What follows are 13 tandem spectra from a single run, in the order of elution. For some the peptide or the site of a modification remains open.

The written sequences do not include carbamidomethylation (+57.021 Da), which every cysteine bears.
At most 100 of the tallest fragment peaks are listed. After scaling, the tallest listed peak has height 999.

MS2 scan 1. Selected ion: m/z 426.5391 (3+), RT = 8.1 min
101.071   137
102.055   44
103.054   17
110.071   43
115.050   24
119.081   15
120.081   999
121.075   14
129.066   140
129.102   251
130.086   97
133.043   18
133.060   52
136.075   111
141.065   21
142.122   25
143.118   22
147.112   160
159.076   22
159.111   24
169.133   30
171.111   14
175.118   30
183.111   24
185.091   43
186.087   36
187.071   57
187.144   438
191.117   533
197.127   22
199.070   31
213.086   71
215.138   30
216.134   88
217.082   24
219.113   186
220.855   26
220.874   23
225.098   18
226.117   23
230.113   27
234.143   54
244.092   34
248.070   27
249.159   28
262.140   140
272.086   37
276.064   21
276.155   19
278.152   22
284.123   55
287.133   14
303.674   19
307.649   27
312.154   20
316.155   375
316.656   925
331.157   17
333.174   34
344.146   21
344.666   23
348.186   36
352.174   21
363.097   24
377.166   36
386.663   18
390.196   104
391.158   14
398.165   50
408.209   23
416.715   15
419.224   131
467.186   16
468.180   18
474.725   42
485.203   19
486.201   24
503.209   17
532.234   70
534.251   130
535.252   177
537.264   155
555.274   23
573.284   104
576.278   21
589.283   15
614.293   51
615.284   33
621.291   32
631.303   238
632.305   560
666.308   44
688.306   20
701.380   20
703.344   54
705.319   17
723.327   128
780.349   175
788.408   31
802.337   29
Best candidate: TIDCSKPVDDK [90%]
Mods: only the fixed ones; Neutral mass: 1276.595 Da; Specificity: one end was not made by the enzyme
Marked peaks: 129.102 -> y1-H2O, 130.086 -> y1-NH3, 133.043 -> immonium C(cam), 147.112 -> y1, 187.144 -> a2, 197.127 -> b2-H2O, 215.138 -> b2, 262.140 -> y2, 312.154 -> b3-H2O, 377.166 -> y3, 474.725 -> y8^2, 532.234 -> y9^2, 555.274 -> y5-H2O, 573.284 -> y5, 701.380 -> y6, 705.319 -> b6, 788.408 -> y7

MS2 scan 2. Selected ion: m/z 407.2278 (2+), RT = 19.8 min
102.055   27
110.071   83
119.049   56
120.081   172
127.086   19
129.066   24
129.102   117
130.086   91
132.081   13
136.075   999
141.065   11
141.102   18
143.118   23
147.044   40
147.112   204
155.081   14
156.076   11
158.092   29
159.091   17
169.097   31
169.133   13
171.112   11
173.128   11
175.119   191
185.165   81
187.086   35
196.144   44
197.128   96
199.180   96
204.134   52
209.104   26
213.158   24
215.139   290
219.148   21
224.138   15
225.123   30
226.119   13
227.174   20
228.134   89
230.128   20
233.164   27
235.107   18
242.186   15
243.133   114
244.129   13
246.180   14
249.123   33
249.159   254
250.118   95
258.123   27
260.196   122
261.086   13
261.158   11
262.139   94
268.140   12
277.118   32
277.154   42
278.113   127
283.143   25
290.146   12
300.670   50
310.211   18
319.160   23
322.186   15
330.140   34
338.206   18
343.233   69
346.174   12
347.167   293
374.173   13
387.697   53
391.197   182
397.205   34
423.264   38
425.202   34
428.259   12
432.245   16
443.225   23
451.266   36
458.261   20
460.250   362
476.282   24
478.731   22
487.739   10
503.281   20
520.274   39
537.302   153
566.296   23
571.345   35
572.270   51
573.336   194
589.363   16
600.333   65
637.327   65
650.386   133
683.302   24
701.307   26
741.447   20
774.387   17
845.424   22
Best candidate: TLKDISH [40%] / QPGVGIDK [15%]
Different peptides fit this precursor.
Neutral mass: 812.441 Da
Marked peaks, taking the likeliest candidate: 110.071 -> immonium H, 156.076 -> y1, 197.128 -> b2-H2O, 215.139 -> b2, 343.233 -> b3, 458.261 -> b4, 571.345 -> b5

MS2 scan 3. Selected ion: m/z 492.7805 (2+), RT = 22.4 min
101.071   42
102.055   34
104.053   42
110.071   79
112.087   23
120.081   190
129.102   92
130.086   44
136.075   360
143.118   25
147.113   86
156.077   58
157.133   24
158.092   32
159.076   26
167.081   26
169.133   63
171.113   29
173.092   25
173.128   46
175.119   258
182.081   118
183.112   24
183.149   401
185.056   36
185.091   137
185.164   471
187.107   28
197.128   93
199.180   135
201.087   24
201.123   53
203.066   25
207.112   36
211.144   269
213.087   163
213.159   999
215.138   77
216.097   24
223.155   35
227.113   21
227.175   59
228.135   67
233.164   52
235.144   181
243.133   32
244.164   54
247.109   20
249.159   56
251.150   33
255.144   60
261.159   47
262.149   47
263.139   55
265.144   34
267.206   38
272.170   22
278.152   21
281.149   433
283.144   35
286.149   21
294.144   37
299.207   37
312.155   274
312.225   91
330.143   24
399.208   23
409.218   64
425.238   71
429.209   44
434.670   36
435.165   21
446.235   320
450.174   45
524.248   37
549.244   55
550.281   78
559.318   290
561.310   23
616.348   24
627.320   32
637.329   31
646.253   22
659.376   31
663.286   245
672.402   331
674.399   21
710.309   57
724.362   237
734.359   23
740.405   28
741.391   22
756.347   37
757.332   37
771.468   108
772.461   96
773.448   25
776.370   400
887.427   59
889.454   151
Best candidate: DPVILPSSR isolated at M+1 [99%]
Mods: none; Neutral mass: 983.546 Da (M+1 peak)
Marked peaks: 112.087 -> immonium R-NH3, 158.092 -> y1-NH3, 175.119 -> y1, 185.091 -> a2, 213.087 -> b2, 262.149 -> y2, 294.144 -> b3-H2O, 312.155 -> b3, 425.238 -> b4, 429.209 -> y4-NH3, 446.235 -> y4, 559.318 -> y5, 672.402 -> y6, 771.468 -> y7

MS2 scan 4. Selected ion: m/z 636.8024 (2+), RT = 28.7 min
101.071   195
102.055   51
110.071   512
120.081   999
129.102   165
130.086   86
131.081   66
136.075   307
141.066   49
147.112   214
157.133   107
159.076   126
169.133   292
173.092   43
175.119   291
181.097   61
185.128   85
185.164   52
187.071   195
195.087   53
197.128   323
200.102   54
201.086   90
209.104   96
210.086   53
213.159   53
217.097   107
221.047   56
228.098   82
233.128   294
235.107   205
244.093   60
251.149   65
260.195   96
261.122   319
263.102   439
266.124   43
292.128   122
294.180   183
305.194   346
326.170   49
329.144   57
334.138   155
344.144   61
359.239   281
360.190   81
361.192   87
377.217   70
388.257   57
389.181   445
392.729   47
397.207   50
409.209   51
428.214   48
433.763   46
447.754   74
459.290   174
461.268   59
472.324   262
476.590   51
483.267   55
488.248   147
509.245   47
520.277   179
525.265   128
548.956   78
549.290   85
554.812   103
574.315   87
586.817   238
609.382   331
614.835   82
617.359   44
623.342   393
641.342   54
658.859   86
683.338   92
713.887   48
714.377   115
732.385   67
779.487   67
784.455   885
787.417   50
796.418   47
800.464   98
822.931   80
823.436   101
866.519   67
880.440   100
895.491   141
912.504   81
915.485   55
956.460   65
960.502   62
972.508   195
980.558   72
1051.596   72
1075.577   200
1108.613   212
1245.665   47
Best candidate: ASSACIYPEFK [95%]
Mods: only the fixed ones; Protein match: GDP-mannose 3,5-epimerase (At5g28840, Q93VR3); Neutral mass: 1271.590 Da; Specificity: one end was not made by the enzyme
Marked peaks: 102.055 -> immonium E, 120.081 -> immonium F, 129.102 -> y1-H2O, 130.086 -> y1-NH3, 131.081 -> a2, 136.075 -> immonium Y, 141.066 -> b2-H2O, 147.112 -> y1, 159.076 -> b2, 228.098 -> b3-H2O, 294.180 -> y2, 520.277 -> y4, 683.338 -> y5, 796.418 -> y6, 956.460 -> y7

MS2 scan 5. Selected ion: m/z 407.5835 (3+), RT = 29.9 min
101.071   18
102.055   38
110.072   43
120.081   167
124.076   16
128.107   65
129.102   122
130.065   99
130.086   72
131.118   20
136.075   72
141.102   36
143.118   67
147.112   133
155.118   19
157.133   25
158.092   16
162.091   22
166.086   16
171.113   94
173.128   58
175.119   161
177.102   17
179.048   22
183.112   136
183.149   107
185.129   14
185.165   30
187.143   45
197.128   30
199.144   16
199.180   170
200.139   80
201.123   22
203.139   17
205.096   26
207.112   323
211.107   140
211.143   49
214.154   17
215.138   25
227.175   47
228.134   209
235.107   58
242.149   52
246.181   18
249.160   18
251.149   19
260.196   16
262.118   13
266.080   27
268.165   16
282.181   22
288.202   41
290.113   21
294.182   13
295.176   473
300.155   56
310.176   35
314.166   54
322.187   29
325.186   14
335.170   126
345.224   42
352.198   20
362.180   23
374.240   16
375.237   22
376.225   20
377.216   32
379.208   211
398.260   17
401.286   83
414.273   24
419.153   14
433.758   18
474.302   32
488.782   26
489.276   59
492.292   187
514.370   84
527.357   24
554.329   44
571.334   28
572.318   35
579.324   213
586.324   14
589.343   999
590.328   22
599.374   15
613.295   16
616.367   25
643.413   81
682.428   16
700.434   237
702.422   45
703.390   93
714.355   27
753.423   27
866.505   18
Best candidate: ILQLHEIGAVK [90%]
Mods: none; Neutral mass: 1219.729 Da; Specificity: one end was not made by the enzyme
Marked peaks: 101.071 -> immonium Q, 102.055 -> immonium E, 110.072 -> immonium H, 129.102 -> y1-H2O, 130.086 -> y1-NH3, 147.112 -> y1, 199.180 -> a2, 227.175 -> b2, 246.181 -> y2, 374.240 -> y4, 377.216 -> y7^2, 433.758 -> y8^2, 488.782 -> y9-H2O^2, 489.276 -> y9-NH3^2, 554.329 -> y10^2, 616.367 -> y6, 753.423 -> y7, 866.505 -> y8

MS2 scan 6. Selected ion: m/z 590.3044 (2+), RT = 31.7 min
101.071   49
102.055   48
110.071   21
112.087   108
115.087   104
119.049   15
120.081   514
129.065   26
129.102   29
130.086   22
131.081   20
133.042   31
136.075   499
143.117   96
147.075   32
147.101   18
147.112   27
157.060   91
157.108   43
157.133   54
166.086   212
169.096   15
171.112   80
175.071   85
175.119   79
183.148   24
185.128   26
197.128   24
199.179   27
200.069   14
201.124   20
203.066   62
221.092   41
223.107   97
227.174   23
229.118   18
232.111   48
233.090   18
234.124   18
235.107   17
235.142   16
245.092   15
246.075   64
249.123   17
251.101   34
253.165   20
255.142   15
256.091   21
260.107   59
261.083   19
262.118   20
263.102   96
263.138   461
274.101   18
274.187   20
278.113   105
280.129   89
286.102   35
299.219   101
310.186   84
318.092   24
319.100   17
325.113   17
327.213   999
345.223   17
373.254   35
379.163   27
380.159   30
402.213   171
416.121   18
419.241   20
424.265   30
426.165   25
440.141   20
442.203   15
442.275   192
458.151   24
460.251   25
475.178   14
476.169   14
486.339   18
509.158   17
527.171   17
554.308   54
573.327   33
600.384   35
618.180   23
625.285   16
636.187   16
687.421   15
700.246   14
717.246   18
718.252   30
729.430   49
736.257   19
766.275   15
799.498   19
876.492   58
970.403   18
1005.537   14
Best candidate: SSEFENIVVR [98%]
Mods: none; Neutral mass: 1178.594 Da; Specificity: one end was not made by the enzyme
Marked peaks: 102.055 -> immonium E, 112.087 -> immonium R-NH3, 120.081 -> immonium F, 147.075 -> a2, 157.060 -> b2-H2O, 157.108 -> y1-H2O, 175.071 -> b2, 175.119 -> y1, 274.187 -> y2, 286.102 -> b3-H2O, 373.254 -> y3, 486.339 -> y4, 600.384 -> y5, 729.430 -> y6, 876.492 -> y7, 1005.537 -> y8

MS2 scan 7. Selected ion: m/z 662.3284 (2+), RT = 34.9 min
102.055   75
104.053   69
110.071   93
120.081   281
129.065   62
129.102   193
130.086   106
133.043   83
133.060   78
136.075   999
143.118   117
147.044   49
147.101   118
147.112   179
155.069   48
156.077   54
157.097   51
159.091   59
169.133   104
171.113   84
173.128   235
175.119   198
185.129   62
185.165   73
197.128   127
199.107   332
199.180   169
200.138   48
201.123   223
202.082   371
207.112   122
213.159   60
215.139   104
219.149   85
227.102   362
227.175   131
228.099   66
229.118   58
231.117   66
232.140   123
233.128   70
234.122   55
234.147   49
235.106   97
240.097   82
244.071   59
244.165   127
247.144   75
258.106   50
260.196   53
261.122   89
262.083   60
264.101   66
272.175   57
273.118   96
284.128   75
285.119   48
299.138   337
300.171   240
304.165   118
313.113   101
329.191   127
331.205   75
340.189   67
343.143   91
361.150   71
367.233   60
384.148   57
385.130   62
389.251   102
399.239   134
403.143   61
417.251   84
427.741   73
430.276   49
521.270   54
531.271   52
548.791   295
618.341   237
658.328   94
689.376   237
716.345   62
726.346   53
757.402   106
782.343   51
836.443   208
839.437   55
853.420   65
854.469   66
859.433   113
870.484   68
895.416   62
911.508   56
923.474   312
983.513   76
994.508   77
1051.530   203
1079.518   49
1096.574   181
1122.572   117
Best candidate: SNAGASFAGMVVGR [99%]
Mods: none; Neutral mass: 1322.642 Da; Specificity: one end was not made by the enzyme
Marked peaks: 104.053 -> immonium M, 120.081 -> immonium F, 175.119 -> y1, 202.082 -> b2, 232.140 -> y2, 273.118 -> b3, 313.113 -> b4-NH3, 331.205 -> y3, 384.148 -> b5-NH3, 430.276 -> y4, 618.341 -> y6, 689.376 -> y7, 836.443 -> y8, 923.474 -> y9, 994.508 -> y10, 1051.530 -> y11, 1122.572 -> y12

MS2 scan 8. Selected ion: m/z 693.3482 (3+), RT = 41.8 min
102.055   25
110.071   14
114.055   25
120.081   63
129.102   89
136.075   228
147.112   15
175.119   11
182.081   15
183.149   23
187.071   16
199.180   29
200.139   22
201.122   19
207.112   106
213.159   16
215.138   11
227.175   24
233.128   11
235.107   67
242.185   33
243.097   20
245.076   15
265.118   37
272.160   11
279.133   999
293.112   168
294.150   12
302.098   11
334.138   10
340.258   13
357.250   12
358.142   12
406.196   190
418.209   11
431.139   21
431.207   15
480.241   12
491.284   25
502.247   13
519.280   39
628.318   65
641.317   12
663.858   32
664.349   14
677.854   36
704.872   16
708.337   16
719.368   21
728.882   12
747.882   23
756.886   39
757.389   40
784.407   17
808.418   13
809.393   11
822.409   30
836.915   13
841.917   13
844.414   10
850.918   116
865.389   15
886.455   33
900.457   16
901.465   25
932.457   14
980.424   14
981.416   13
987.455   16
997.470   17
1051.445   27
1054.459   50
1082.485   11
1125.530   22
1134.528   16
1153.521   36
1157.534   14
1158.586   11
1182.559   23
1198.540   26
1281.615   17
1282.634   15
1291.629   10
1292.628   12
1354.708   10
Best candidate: YELLKPTSEHGVTGMGVPY [99%]
Mods: none; Neutral mass: 2077.023 Da; Specificity: one end was not made by the enzyme
Marked peaks: 102.055 -> immonium E, 110.071 -> immonium H, 136.075 -> immonium Y, 182.081 -> y1, 199.180 -> internal LL-CO, 201.122 -> internal VT, 227.175 -> internal LL, 242.185 -> internal LK, 265.118 -> a2, 279.133 -> y2, 293.112 -> b2, 406.196 -> b3, 491.284 -> a4, 519.280 -> b4, 628.318 -> b11^2, 677.854 -> b12^2, 719.368 -> b13-H2O^2, 747.882 -> b14-H2O^2, 756.886 -> b14^2, 757.389 -> b14^2 13C, 822.409 -> b15^2, 836.915 -> y16^2, 841.917 -> b16-H2O^2, 850.918 -> b16^2, 900.457 -> b17^2, 1354.708 -> b12

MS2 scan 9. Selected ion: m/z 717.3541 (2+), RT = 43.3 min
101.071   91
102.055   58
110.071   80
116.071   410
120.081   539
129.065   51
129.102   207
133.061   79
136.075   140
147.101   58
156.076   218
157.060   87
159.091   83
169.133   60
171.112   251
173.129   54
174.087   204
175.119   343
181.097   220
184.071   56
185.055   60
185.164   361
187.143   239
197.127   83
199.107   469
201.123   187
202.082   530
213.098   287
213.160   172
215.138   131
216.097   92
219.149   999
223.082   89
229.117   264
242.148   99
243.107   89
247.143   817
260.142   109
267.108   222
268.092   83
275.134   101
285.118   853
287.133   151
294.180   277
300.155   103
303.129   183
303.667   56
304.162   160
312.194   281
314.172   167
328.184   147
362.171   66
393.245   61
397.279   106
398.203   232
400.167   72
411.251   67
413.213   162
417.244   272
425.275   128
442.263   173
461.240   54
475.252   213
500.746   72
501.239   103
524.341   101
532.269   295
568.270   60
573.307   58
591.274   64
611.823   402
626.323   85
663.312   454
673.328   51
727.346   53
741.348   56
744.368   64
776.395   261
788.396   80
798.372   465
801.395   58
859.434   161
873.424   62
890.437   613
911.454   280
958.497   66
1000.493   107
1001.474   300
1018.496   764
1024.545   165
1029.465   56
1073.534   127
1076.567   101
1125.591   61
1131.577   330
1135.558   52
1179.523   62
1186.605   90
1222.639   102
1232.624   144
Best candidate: NSTIQNLMDIER [99%]
Mods: none; Neutral mass: 1432.694 Da; Specificity: one end was not made by the enzyme
Marked peaks: 101.071 -> immonium Q, 102.055 -> immonium E, 174.087 -> a2, 175.119 -> y1, 184.071 -> b2-H2O, 185.055 -> b2-NH3, 202.082 -> b2, 275.134 -> a3, 285.118 -> b3-H2O, 287.133 -> y2-NH3, 303.129 -> b3, 304.162 -> y2, 398.203 -> b4-H2O, 417.244 -> y3, 500.746 -> y8-H2O^2, 501.239 -> y8-NH3^2, 532.269 -> y4, 663.312 -> y5, 776.395 -> y6, 890.437 -> y7, 1000.493 -> y8-H2O, 1001.474 -> y8-NH3, 1018.496 -> y8, 1131.577 -> y9, 1232.624 -> y10

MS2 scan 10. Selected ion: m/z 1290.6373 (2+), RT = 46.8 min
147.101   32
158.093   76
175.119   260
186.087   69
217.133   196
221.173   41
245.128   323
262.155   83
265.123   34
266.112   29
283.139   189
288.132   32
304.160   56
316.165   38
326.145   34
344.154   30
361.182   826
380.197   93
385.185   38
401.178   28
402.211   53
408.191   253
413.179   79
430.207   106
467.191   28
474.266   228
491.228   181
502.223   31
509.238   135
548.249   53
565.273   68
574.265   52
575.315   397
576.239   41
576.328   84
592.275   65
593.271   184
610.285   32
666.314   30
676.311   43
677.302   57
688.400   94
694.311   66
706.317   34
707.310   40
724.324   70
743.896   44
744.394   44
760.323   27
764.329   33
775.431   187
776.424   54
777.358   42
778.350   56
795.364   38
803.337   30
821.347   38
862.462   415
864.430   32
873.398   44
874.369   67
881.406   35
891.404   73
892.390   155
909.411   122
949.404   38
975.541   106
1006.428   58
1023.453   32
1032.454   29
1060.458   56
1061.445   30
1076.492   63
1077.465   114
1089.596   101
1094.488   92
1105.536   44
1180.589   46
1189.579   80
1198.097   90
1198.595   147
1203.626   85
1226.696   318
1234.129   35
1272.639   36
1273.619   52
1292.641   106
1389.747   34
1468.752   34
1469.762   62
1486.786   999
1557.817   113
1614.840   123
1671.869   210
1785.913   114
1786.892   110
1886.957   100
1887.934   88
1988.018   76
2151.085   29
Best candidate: NAPFYTTNGGAPVSNNISSLTIGER [99%]
Mods: none; Neutral mass: 2579.260 Da; Specificity: one end was not made by the enzyme
Marked peaks: 158.093 -> a2, 175.119 -> y1, 186.087 -> b2, 217.133 -> internal PF-CO, 245.128 -> internal PF, 266.112 -> b3-NH3, 283.139 -> b3, 304.160 -> y2, 316.165 -> internal APF, 344.154 -> y3-NH3, 361.182 -> y3, 402.211 -> a4, 408.191 -> internal PFY, 413.179 -> b4-NH3, 430.207 -> b4, 474.266 -> y4, 509.238 -> internal PFYT, 565.273 -> a5, 575.315 -> y5, 576.239 -> b5-NH3, 593.271 -> b5, 610.285 -> internal PFYTT, 676.311 -> b6-H2O, 677.302 -> b6-NH3, 688.400 -> y6, 694.311 -> b6, 724.324 -> internal PFYTTN, 743.896 -> y14^2, 744.394 -> y14^2 13C, 775.431 -> y7, 777.358 -> b7-H2O, 778.350 -> b7-NH3, 795.364 -> b7, 862.462 -> y8, 891.404 -> b8-H2O, 892.390 -> b8-NH3, 909.411 -> b8, 949.404 -> b9-NH3, 975.541 -> y9, 1006.428 -> b10-NH3, 1023.453 -> b10, 1076.492 -> b11-H2O, 1077.465 -> b11-NH3, 1089.596 -> y10, 1094.488 -> b11, 1189.579 -> y23-NH3^2, 1198.097 -> y23^2, 1198.595 -> y23^2 13C, 1203.626 -> y11, 1272.639 -> y12-H2O, 1273.619 -> y12-NH3, 1389.747 -> y13, 1469.762 -> y14-NH3, 1486.786 -> y14, 1557.817 -> y15, 1614.840 -> y16, 1671.869 -> y17, 1785.913 -> y18, 1886.957 -> y19, 1988.018 -> y20, 2151.085 -> y21

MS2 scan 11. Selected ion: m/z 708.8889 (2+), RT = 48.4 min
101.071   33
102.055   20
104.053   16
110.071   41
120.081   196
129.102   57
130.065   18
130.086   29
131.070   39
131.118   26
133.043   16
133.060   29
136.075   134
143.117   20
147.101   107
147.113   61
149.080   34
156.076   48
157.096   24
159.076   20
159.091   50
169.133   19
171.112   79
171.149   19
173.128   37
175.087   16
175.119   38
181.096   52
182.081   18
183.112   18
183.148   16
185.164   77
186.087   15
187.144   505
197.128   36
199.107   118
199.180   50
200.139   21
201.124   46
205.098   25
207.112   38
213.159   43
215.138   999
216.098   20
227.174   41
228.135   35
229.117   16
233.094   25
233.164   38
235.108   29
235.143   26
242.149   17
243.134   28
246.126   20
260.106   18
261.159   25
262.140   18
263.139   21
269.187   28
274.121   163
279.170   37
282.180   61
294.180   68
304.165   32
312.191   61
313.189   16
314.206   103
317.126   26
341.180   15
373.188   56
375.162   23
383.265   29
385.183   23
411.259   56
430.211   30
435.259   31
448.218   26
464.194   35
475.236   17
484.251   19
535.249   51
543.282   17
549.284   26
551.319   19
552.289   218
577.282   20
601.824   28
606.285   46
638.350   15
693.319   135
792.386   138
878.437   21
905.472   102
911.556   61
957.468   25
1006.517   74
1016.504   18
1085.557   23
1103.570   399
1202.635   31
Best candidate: TLVPTIVSASWDK [99%]
Mods: none; Neutral mass: 1415.763 Da; Specificity: one end was not made by the enzyme
Marked peaks: 129.102 -> y1-H2O, 130.086 -> y1-NH3, 147.113 -> y1, 159.076 -> internal SA, 159.091 -> immonium W, 171.112 -> internal PT-CO, 181.096 -> internal PT-H2O, 185.164 -> internal LV-CO, 187.144 -> a2, 197.128 -> b2-H2O, 199.107 -> internal PT, 213.159 -> internal LV, 215.138 -> b2, 262.140 -> y2, 294.180 -> internal PTI-H2O, 312.191 -> internal PTI, 314.206 -> b3, 383.265 -> a4, 411.259 -> b4, 430.211 -> y3-H2O, 448.218 -> y3, 535.249 -> y4, 543.282 -> y10-H2O^2, 552.289 -> y10^2, 601.824 -> y11^2, 606.285 -> y5, 693.319 -> y6, 792.386 -> y7, 905.472 -> y8, 1006.517 -> y9, 1085.557 -> y10-H2O, 1103.570 -> y10, 1202.635 -> y11

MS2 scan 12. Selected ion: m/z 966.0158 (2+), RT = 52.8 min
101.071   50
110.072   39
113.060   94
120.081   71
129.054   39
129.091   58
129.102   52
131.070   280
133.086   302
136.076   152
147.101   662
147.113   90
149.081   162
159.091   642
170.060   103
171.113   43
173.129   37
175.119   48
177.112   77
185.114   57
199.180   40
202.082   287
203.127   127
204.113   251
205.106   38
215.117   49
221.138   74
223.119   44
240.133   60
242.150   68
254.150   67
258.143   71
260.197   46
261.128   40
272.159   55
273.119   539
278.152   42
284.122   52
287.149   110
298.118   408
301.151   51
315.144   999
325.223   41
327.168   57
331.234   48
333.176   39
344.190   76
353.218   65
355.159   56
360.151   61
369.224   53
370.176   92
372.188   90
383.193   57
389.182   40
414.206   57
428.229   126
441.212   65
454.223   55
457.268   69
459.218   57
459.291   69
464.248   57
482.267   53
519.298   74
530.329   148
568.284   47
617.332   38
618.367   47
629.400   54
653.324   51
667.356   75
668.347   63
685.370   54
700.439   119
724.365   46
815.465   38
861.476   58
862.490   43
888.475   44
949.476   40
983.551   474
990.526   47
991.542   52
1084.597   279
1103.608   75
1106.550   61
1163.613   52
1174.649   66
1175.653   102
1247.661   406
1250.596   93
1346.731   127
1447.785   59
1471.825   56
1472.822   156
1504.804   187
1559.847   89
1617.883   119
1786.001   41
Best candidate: SNAVSPTVALETAAVLQMK isolated at M+1 [90%]
Mods: none; Neutral mass: 1930.017 Da (M+1 peak)
Marked peaks: 101.071 -> immonium Q, 129.102 -> y1-H2O, 147.113 -> y1, 202.082 -> b2, 261.128 -> y2-NH3, 273.119 -> b3, 278.152 -> y2, 344.190 -> a4, 355.159 -> b4-NH3, 372.188 -> b4, 389.182 -> y3-NH3, 441.212 -> b5-H2O, 459.218 -> b5, 519.298 -> y4, 618.367 -> y5, 861.476 -> y8, 990.526 -> y9, 1103.608 -> y10, 1174.649 -> y11, 1175.653 -> y11 13C, 1471.825 -> y14, 1472.822 -> y14 13C

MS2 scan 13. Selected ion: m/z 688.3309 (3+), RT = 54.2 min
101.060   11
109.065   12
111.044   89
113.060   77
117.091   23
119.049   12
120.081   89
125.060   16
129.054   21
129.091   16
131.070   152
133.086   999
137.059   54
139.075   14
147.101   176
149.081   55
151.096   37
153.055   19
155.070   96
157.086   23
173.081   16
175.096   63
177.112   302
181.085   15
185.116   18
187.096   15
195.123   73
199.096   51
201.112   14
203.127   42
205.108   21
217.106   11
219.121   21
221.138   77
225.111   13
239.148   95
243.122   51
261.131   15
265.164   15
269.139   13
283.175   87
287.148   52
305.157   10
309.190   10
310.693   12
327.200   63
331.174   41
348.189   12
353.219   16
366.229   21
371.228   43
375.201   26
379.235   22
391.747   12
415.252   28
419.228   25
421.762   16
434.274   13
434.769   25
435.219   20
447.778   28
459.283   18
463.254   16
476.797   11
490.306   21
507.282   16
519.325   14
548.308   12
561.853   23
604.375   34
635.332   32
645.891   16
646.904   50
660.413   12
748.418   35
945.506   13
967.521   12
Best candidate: CGTENTSFFGTILSISSGGK [75%]
Neutral mass: 2061.971 Da
Marked peaks: 120.081 -> immonium F, 348.189 -> y4, 435.219 -> y5, 548.308 -> y6, 635.332 -> y7, 748.418 -> y8

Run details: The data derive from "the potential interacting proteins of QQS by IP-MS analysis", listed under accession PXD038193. The sample was obtained from Arabidopsis thaliana. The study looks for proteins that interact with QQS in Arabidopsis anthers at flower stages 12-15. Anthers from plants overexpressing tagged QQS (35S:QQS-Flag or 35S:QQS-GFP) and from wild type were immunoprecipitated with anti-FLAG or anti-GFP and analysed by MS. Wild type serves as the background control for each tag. Anthers at flower stages 12-15 were collected; proteins were immunoprecipitated via the FLAG or GFP tag and analysed by LC-MS/MS on an LTQ instrument. Proteins were digested with trypsin. The spectra come from LTQ, and fragmentation was by HCD.